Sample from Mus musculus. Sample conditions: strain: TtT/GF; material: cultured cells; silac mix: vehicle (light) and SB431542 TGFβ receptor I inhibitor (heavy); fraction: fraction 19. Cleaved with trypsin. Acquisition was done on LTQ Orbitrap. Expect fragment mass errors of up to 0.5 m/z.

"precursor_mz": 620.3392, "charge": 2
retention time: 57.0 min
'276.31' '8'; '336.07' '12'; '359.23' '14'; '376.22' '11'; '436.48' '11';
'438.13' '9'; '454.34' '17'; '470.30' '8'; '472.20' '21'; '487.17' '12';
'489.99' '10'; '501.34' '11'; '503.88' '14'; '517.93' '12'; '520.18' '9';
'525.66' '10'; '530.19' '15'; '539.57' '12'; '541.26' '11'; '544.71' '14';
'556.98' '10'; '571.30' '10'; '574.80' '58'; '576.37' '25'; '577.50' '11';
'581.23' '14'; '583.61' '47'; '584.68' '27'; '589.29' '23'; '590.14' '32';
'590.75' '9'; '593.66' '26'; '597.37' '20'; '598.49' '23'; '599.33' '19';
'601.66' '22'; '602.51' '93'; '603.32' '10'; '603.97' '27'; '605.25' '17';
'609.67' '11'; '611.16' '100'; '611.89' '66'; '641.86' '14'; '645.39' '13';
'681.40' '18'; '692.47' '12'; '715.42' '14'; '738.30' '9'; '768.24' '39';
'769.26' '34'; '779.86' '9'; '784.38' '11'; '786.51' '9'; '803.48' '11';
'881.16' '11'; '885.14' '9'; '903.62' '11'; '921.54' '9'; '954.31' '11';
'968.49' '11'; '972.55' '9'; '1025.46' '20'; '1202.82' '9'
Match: LTGSLSGWTSPK[Label:13C(6)]
Assignment confidence: 0.99
Alternatives: nothing close
Mods: a heavy SILAC label on K12; Chemical formula: C49[13C]6H88N14O18; Calculated mass: 1238.6602 Da; Precursor mass error: +2.9 ppm; Matched intensity: 22%; Backbone bonds with an ion: 6 of 11; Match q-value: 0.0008; Species: Mus musculus
Ion assignments: 611.16 -> prec-H2O++, 768.24 -> y7, 472.20 -> b5, 1025.46 -> y10, 681.40 -> y6, 454.34 -> b5-H2O, 359.23 -> b4, 541.26 -> b6-H2O, 968.49 -> y9, 784.38 -> b8-H2O, 438.13 -> y4